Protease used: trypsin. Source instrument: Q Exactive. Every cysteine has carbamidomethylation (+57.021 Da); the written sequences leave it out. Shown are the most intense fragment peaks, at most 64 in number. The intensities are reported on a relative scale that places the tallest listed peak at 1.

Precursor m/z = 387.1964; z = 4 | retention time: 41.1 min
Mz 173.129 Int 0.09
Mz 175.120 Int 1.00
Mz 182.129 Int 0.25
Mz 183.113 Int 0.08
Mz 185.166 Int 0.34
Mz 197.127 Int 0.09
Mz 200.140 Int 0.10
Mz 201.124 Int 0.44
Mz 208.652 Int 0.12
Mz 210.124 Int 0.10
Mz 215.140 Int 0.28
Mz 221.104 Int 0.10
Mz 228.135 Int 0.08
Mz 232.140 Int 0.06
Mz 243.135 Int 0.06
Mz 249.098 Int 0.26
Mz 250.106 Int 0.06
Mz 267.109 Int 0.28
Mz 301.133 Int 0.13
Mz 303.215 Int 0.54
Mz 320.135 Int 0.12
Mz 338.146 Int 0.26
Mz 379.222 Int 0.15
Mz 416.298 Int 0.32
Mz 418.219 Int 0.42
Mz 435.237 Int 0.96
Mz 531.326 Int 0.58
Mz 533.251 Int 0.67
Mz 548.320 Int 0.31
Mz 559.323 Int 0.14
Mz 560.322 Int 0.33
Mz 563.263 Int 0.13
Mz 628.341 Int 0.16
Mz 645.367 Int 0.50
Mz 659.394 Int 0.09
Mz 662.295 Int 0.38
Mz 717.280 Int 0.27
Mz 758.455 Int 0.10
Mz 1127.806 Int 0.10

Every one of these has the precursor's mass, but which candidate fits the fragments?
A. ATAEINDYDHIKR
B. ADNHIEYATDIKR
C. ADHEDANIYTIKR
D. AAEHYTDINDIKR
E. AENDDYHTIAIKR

D: AAEHYTDINDIKR.

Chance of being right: 99%
Fragment assignments: y1 at 175.12, y3-NH3++ at 200.14, y3++ at 208.65, y2 at 303.22, int. AEH-H2O at 320.14, int. AEH at 338.15, y3 at 416.30, y4 at 531.33, y5-NH3 at 628.34, y5 at 645.37, y6 at 758.46